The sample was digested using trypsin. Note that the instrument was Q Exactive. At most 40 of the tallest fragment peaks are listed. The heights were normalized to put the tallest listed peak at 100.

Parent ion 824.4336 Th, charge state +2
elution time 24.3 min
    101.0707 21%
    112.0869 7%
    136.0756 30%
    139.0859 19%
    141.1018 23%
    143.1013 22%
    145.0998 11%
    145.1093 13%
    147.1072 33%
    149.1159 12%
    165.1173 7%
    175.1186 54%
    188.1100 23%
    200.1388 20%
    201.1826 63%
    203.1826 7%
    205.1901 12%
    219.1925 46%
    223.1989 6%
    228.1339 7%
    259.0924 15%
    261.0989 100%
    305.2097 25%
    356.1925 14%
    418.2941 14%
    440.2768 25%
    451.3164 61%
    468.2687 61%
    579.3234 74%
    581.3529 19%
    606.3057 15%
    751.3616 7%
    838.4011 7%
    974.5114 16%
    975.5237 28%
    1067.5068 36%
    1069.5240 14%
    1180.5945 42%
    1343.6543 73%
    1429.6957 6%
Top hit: [iTRAQ8plex]-YITQSGDYQLR
Conf.: 99%
PTMs: an iTRAQ 8-plex tag on the N-terminus | Monoisotopic mass: 1646.8571 Da | Matched intensity: 44% | Residues whose order the peaks leave open: T3-Q4, G6-D7, Y8-L10
Annotated peaks:
    101.0707 21% "Imm-Q"
    112.0869 7% "Imm-R-NH3"
    136.0756 30% "Imm-Y"
    139.0859 19% "?"
    141.1018 23% "?"
    143.1013 22% "?"
    145.0998 11% "?"
    145.1093 13% "?"
    147.1072 33% "?"
    149.1159 12% "?"
    165.1173 7% "?"
    175.1186 54% "y(1)"
    188.1100 23% "?"
    200.1388 20% "?"
    201.1826 63% "?"
    203.1826 7% "?"
    205.1901 12% "?"
    219.1925 46% "?"
    223.1989 6% "?"
    228.1339 7% "?"
    259.0924 15% "?"
    261.0989 100% "?"
    305.2097 25% "whole tag"
    356.1925 14% "?"
    418.2941 14% "?"
    440.2768 25% "a(1)"
    451.3164 61% "?"
    468.2687 61% "b(1)"
    579.3234 74% "y(4)"
    581.3529 19% "b(2)"
    606.3057 15% "?"
    751.3616 7% "y(6)"
    838.4011 7% "y(7)"
    974.5114 16% "?"
    975.5237 28% "?"
    1067.5068 36% "y(9)"
    1069.5240 14% "?"
    1180.5945 42% "y(10)"
    1343.6543 73% "b(9)-NH3"
    1429.6957 6% "?"